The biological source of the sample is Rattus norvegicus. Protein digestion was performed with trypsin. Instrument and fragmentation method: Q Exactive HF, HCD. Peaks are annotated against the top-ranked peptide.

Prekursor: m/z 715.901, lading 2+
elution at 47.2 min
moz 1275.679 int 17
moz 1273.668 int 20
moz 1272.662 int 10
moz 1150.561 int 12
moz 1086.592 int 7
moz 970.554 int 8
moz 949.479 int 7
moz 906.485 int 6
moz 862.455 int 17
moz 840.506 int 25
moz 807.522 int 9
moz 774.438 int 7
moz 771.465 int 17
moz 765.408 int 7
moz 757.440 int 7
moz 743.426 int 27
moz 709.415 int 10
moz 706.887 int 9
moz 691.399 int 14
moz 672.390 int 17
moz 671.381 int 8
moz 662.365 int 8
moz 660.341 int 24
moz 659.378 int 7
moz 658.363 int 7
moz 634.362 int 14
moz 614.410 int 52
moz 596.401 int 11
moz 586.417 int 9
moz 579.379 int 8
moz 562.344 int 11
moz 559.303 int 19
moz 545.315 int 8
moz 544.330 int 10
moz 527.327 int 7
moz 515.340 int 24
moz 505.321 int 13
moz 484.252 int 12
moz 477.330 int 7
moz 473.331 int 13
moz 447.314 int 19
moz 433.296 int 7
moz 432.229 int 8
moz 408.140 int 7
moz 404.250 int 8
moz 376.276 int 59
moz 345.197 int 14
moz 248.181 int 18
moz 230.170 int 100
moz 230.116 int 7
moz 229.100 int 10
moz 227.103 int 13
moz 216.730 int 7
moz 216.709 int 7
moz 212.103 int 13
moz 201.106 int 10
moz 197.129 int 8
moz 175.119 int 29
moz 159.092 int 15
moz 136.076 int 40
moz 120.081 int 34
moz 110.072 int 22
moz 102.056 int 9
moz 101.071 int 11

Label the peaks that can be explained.
376.276 (y1 +K(tmt)) | 477.330 (y2 +T) | 771.465 (y4 +FF) | 1086.592 (y7 +SLD) | 345.197 (b1 +(tmt)-D) | 432.229 (b2 +S) | 545.315 (b3 +L) | 660.341 (b4 +D) | 706.887 (precursor-H2O 2+) | 120.081 (immonium F) | 230.170 (whole tag)

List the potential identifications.
(tmt)-DSLDFFTK(tmt), 99%

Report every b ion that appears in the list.
b1, b2, b3 and b4.

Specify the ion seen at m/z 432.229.
Ion: b2. m/z: 432.229. Corresponds to the first 2 residues (DS), charge 1+.

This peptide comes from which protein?
Guanine nucleotide-binding protein-like 3 (Gnl3, Q811S9), residues 355 to 362.

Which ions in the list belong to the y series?
y1, y2, y4 and y7.